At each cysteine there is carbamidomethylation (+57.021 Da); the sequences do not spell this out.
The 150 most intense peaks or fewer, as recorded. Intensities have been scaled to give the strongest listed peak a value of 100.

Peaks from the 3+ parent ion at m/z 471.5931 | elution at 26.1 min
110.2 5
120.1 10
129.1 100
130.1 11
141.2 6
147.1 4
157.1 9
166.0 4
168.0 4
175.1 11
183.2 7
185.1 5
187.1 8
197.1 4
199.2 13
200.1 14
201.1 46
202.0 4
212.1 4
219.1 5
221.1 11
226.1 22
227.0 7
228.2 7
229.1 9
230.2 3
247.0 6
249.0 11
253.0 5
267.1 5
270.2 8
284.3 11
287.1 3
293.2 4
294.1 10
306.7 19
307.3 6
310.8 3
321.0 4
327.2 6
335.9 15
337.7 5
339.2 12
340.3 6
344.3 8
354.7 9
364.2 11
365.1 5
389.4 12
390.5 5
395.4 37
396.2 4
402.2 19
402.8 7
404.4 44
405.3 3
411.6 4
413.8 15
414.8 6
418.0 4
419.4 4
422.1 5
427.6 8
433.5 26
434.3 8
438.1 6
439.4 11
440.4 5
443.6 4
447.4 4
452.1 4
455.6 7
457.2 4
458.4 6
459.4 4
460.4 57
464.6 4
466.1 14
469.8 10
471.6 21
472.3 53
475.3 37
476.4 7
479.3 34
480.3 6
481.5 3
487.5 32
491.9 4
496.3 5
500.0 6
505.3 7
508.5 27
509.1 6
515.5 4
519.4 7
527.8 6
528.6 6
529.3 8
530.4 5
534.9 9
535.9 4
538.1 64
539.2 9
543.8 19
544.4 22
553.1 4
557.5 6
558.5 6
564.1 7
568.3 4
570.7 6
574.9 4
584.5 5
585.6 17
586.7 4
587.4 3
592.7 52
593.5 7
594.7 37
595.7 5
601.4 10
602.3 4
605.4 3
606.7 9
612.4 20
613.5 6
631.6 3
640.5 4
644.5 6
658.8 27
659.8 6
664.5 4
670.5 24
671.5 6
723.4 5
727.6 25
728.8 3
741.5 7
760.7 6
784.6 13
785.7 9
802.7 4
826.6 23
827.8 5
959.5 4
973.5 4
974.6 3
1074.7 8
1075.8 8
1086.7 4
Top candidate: PKITFVDHAGTAR (high)
Mods: none; Chemical formula: C63H101N19O18; Explained intensity: 28%; Cleavages seen: 10 of 12; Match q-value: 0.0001; Source protein: Ferredoxin (BK022_17250, A0A1S1P332); Precursor neutral mass: 1411.757 Da; Residues the ladder does not order: G10-A12
Peak assignments: 110.2 = imm. H, 120.1 = imm. F, 175.1 = y1, 221.1 = b4^2, 226.1 = b2, 306.7 = y6^2, 339.2 = b3, 364.2 = y7^2, 404.4 = y4, 405.3 = y4 13C, 413.8 = y8^2 or b12^3, 466.1 = prec-H2O^3, 475.3 = y5, 476.4 = y5 13C, 487.5 = y9^2, 538.1 = y10^2, 587.4 = b5, 594.7 = y11^2, 612.4 = y6, 613.5 = y6 13C, 658.8 = y12^2, 727.6 = y7, 826.6 = y8, 827.8 = y8 13C, 973.5 = y9, 1074.7 = y10

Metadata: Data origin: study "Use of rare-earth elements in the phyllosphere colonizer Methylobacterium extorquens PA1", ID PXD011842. Sample origin: Methylorubrum extorquens PA1. Sample conditions: strain: PA1; material: bacterial cells. Proteins were proteolysed with trypsin. MS instrument: Orbitrap Fusion | fragmentation: HCD. The fragment scans are low resolution (about ±0.5 m/z).